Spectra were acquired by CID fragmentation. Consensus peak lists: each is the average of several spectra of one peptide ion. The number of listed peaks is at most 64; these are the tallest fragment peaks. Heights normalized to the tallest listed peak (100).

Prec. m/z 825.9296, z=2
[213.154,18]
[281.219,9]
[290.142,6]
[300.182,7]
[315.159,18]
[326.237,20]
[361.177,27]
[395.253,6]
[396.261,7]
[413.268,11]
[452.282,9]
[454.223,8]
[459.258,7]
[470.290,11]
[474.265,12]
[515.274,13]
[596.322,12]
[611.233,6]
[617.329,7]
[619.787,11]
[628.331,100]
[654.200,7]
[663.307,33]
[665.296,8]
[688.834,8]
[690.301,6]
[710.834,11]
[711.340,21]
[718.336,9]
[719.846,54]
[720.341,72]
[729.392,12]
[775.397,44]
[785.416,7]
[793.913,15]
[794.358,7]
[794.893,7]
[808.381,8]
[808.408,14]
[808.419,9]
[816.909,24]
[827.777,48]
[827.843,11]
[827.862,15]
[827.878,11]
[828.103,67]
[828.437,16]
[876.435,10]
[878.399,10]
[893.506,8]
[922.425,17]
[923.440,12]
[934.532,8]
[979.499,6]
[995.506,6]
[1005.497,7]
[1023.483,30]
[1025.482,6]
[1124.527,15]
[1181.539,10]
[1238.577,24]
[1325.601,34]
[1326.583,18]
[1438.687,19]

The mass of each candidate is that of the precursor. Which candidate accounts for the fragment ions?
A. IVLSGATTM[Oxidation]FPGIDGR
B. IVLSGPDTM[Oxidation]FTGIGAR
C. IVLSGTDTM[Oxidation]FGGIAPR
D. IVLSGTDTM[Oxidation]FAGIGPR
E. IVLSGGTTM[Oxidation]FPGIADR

Result: E, IVLSGGTTM[Oxidation]FPGIADR. Match counts for b and y ions: 11 for A, 11 for B, 11 for C, 11 for D and 21 for E.

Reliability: 0.99
Peak assignments: 213.154 = b2+, 290.142 = y2+, 300.182 = internal VLS, 315.159 = internal LSGG, 326.237 = b3+, 361.177 = y3+, 395.253 = b4-H2O+, 413.268 = b4+, 452.282 = b5-H2O+, 454.223 = internal PGIAD, 470.290 = b5+, 474.265 = y4+, 619.787 = y12++, 628.331 = y6+, 663.307 = y13++, 710.834 = y14-H2O++, 711.340 = y14-NH3++, 719.846 = y14++, 720.341 = y14++ iso1, 729.392 = b8+, 775.397 = y7+, 793.913 = parent-CH4SO++, 816.909 = parent-H2O++, 876.435 = b9+, 922.425 = y8+, 923.440 = y8+ iso1, 995.506 = a10+, 1005.497 = b10-H2O+, 1023.483 = b10+, 1124.527 = y10+, 1181.539 = y11+, 1238.577 = y12+, 1325.601 = y13+, 1326.583 = y13+ iso1, 1438.687 = y14+